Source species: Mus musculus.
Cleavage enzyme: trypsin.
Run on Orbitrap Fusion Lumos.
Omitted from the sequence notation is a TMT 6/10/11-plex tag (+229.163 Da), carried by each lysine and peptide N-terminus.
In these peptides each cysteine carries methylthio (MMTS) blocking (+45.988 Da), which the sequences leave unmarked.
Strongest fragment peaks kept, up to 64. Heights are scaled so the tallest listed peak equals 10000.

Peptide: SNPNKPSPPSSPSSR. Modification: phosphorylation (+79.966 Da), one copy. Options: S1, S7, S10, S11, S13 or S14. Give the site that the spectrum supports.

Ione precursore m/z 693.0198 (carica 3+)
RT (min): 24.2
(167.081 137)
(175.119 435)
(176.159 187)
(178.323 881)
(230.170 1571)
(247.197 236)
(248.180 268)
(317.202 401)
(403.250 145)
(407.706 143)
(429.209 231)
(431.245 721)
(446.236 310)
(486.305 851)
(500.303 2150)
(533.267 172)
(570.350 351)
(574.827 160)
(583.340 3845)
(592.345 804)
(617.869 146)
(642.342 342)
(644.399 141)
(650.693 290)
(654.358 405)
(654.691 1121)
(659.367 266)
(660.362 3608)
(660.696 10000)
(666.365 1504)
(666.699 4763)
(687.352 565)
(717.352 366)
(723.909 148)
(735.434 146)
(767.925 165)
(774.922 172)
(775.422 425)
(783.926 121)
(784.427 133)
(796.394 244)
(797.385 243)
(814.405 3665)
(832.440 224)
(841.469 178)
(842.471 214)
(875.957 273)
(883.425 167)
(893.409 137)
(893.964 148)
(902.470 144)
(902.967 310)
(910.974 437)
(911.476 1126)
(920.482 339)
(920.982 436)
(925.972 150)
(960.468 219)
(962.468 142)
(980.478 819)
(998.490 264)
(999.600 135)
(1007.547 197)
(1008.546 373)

SNPNKPS(ph)PPSSPSSR, modified at S7. Looking at y8^2 at 407.706, y7 at 717.352 and y8 at 814.405, the match is with S7, not with S10. S7 accounts for y5 at 533.267, y7 at 717.352 and y8 at 814.405, which S11 cannot do. Modification at S7 explains b1 at 317.202, b2 at 431.245 and b5^2 at 500.303; modification at S1 does not.

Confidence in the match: 99%
Interpreted peaks: 175.119 is y1 | 230.170 is tag ion | 317.202 is b1 | 403.250 is a2 | 407.706 is y8^2 | 429.209 is y4-NH3 | 431.245 is b2 | 446.236 is y4 | 500.303 is b5^2 | 533.267 is y5 | 583.340 is b7-H3PO4^2 | 642.342 is b4 | 660.362 is precursor-H3PO4^3 | 717.352 is y7 | 723.909 is b10-H3PO4^2 | 774.922 is y13-H3PO4^2 | 796.394 is y8-H2O | 797.385 is y8-NH3 | 814.405 is y8 | 883.425 is y9-H3PO4 | 980.478 is y10-H3PO4 | 999.600 is b5